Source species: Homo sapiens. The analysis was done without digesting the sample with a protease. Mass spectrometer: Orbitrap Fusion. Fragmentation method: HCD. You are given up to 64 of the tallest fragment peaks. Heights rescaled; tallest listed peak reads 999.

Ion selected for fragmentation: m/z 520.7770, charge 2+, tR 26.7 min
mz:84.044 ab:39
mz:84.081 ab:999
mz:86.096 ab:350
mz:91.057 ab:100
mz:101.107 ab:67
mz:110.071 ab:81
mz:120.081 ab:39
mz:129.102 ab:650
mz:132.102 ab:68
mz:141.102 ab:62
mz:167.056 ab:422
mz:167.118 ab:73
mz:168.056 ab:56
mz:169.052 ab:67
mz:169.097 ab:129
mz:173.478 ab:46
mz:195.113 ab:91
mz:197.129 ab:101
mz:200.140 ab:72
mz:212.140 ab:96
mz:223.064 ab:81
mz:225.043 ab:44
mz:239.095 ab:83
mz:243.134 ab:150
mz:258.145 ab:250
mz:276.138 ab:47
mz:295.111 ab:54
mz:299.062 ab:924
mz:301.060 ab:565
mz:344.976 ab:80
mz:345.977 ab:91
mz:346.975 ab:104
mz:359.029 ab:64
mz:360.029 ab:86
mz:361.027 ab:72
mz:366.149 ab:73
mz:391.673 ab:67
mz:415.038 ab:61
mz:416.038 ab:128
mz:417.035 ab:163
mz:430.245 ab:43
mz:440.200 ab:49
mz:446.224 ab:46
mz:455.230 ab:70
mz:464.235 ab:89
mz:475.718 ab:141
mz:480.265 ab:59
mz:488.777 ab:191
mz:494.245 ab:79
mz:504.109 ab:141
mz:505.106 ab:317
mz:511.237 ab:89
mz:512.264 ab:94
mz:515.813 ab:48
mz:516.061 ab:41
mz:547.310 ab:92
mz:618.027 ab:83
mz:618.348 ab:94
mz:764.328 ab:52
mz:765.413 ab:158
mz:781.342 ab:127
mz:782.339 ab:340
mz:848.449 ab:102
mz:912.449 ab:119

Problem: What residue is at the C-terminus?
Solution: L/I (leucine or isoleucine).

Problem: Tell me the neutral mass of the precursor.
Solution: Neutral mass = 2 × (m/z − 1.00728) = 1039.539 Da.

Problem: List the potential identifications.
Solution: KM(+15.99)FAKGTEI
Estimated probability: 99%

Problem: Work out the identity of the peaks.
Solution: 84.044 is E-H2O immonium | 84.081 is K-NH3 immonium | 86.096 is L/I immonium | 101.107 is a1 | 120.081 is F immonium | 132.102 is y1 | 212.140 is b2-CH4SO | 243.134 is y2-H2O | 276.138 is b2 | 430.245 is b4-CH4SO | 446.224 is b8-H2O^2 | 455.230 is b8^2 | 488.777 is precursor-CH4SO^2 | 494.245 is b4 | 512.264 is precursor-NH3^2 | 547.310 is y5 | 618.348 is y6 | 765.413 is y7 | 848.449 is y8-CH4SO | 912.449 is y8

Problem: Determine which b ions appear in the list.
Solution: b2, b4 and b8.

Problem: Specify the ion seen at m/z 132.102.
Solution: At m/z 132.102 the ion is y1, which denotes the last residue (I), charge 1+.

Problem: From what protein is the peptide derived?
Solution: Eukaryotic translation initiation factor 3 subunit C-like protein (EIF3CL, B5ME19), residues 317 to 325; it is shared, with other genes numbering 1.

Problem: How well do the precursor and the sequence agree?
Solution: With a calculated m/z of 520.7759, the error comes to +2.1 ppm.